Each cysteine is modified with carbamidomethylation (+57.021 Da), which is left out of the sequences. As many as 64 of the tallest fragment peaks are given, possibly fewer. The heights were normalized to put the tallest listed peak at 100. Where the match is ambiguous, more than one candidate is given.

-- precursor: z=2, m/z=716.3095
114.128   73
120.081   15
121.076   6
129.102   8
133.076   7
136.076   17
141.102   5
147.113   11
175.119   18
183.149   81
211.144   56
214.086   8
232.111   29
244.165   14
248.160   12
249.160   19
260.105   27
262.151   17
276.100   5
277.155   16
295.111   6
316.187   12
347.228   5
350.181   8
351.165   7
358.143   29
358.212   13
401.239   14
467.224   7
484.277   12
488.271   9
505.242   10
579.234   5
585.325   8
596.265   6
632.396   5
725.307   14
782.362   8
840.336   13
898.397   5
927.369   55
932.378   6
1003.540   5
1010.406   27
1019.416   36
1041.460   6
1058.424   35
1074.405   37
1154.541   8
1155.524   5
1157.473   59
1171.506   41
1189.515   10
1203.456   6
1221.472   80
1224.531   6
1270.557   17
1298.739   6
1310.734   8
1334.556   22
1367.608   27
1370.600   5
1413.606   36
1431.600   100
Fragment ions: y1 175.119; y3 467.224; y4 596.265; y5 725.307; y6 840.336; y7 927.369; y8 1074.405; y9 1221.472; y10 1334.556; b2 211.144; b3 358.212; b4 505.242; y8-64 1010.406; y9-64 1157.473; y9-18 1203.456; y10-64 1270.557; a2 183.149; precursor 1431.600; imm(F) 120.081; imm(Y) 136.076
Candidate peptides:
1. PLFM[Oxidation]SDEEYER - 99%
Mods: oxidation on M4 | Theoretical neutral mass: 1430.6024 Da | Mass error: +1.4 ppm | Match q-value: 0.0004 | Order not fixed by the main ion series: Y9-E10

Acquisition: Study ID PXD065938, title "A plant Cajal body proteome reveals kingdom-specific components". The origin of the sample is Nicotiana benthamiana. Sample details: material: leaf nuclear fractions and isolated Cajal bodies; extract: fluorescence-activated sorted nuclei and particles, crosslink reversed; method: label-free, Orbitrap Exploris 480, top20 HCD; pooled peak list. Proteins were proteolysed with trypsin. These are deconvoluted peaks, so an ion of higher charge, the precursor included, can appear at its 1+ m/z.